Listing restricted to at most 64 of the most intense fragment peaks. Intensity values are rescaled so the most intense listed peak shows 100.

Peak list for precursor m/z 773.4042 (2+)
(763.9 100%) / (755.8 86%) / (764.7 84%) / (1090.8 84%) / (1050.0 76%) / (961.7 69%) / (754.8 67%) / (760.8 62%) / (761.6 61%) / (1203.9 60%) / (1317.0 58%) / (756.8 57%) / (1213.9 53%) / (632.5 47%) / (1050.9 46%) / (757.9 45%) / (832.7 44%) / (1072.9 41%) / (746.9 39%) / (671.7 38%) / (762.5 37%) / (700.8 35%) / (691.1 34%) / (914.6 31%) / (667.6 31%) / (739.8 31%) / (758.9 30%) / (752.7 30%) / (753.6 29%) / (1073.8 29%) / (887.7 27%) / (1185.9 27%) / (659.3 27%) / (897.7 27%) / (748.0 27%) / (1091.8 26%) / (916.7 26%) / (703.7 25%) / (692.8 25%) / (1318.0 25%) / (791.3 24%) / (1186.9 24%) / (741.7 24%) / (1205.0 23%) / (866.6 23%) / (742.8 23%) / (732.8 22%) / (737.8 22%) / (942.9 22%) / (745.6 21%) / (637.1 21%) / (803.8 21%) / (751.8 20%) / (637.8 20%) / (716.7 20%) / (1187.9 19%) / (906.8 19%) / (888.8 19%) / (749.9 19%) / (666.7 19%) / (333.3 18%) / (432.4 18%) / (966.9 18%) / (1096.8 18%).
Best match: TQLLEEEASLVDAK
Confidence: 0.99
Mods: none | Bond coverage: 9 of 13 | Precursor neutral mass: 1544.794 Da | Residues the ladder does not order: T1-Q2, S9-L10, D12-K14
Peak labels:
ion	m/z
y3	333.3
y4	432.4
y6	632.5
y7	703.7
y8	832.7
y9	961.7
y10	1090.8
y11	1203.9
y12	1317.0
y12²⁺	659.3
b8	914.6
b11	1213.9
b8-NH3	897.7
b10-H2O	1096.8
a11 or y11-H2O	1185.9
y10 M+1	1091.8
y11 M+1	1205.0
y12 M+1	1318.0

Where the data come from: Sample source (organism): Selaginella moellendorffii. Recorded for this sample: run type: fraction series; material: green tissue; extract: native protein extract, size exclusion chromatography; fraction: SEC fraction 23. Enzymatic digestion was performed using trypsin. For these measurements the instrument was Orbitrap Fusion Lumos. Fragment masses are of low resolution, good to about 0.5 m/z.